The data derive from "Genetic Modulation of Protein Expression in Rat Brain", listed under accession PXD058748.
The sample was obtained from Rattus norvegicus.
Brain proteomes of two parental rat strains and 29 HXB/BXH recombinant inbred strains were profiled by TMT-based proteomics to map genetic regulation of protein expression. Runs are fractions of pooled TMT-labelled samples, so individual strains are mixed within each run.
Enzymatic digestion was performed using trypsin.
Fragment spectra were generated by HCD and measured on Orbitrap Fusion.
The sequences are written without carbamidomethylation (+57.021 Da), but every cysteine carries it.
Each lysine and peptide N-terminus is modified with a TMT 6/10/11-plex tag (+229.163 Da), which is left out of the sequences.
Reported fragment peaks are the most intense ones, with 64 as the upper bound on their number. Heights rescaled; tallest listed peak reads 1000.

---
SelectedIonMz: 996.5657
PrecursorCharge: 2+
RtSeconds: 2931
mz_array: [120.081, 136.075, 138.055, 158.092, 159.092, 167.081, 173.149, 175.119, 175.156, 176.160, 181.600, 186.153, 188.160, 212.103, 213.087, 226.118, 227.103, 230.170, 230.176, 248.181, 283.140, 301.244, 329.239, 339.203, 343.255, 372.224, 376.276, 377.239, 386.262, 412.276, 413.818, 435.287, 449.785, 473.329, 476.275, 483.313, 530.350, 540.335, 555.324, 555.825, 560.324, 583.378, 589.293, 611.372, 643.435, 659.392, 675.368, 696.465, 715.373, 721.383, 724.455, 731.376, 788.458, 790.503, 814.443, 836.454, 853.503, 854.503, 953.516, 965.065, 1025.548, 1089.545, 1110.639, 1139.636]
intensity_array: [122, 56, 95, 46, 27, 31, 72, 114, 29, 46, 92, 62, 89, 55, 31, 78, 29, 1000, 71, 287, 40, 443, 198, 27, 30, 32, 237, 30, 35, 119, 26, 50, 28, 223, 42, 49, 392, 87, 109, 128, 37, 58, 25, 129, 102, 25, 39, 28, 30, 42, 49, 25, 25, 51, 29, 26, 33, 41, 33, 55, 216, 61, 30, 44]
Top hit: VM[+15.9949]AGALEGDIFIGPK, weak; alternatively VM[+15.9949]AGALEGDLFIGPK, weak
Fragment annotation (first sequence): 230.170 intact tag, 301.244 a(1), 530.350 y(3), 376.276 y(1), 473.329 y(2), 1025.548 b(9)-CH4SO, 329.239 b(1), 611.372 b(5)-CH4SO, 120.081 immonium F, 412.276 b(2)-CH4SO, 643.435 y(4), 540.335 b(4)-CH4SO, 1089.545 b(9), 790.503 y(5), 483.313 b(3)-CH4SO, 724.455 b(6)-CH4SO, 476.275 b(2), 675.368 b(5), 853.503 b(7)-CH4SO, 788.458 b(6)